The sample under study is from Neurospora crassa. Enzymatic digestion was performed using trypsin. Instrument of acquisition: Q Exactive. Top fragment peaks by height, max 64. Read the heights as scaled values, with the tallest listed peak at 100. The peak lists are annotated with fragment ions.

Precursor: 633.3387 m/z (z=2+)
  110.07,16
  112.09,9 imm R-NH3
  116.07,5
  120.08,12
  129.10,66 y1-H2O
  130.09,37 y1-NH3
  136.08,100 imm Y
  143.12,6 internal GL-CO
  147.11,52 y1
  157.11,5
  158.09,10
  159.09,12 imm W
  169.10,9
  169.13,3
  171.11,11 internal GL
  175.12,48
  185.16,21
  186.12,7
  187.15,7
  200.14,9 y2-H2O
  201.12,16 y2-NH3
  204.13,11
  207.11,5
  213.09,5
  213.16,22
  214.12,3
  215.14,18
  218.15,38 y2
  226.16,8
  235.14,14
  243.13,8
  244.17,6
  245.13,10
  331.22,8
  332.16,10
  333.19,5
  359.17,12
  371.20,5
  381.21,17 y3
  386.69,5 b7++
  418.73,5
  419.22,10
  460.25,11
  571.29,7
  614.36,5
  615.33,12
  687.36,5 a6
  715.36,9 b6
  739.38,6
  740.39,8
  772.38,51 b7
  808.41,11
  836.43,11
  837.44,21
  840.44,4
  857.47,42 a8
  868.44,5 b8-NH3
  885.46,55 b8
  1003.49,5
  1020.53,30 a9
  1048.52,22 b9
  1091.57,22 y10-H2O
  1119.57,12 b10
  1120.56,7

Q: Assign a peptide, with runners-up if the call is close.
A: RVWGSEGLYAK (prob. 0.99)